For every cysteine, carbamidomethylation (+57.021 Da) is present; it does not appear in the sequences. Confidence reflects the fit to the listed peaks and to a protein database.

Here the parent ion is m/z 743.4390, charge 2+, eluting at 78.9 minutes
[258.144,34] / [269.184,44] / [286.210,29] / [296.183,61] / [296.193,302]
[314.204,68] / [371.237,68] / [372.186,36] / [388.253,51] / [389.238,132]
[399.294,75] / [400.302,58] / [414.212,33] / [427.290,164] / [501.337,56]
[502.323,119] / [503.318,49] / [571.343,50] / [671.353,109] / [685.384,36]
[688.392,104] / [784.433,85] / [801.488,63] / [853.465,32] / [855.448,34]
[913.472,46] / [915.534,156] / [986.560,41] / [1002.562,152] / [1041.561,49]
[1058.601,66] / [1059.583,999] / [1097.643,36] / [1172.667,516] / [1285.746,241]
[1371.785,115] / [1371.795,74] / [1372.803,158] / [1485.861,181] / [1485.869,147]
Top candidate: ISLIGSNLWIIQ[Deamidated]K
Estimated confidence: strong
Formula: C70H116N16O19; Error: +2.1 ppm; Bond coverage: 9 of 12; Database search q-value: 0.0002; Organism: Flavobacterium johnsoniae; Precursor neutral mass: 1484.863 Da; Residues the ladder does not order: I1-S2, I11-K13
Identified fragments: 258.14 is y2-H2O, 286.21 is a3, 296.19 is b3-H2O, 314.20 is b3, 372.19 is internal IGSN, 389.24 is y3, 399.29 is a4, 414.21 is internal NLW, 427.29 is b4, 502.32 is y4, 571.34 is b6, 685.38 is b7, 688.39 is y5, 801.49 is y6, 915.53 is y7, 1002.56 is y8, 1041.56 is y9-H2O, 1059.58 is y9, 1097.64 is b10, 1172.67 is y10, 1285.75 is y11, 1485.86 is precursor

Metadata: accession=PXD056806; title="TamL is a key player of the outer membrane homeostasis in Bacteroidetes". Species sampled: Flavobacterium johnsoniae. The sample: medium: CYE medium. Proteins were subjected to digestion with trypsin. The mass spectrometer was timsTOF Pro.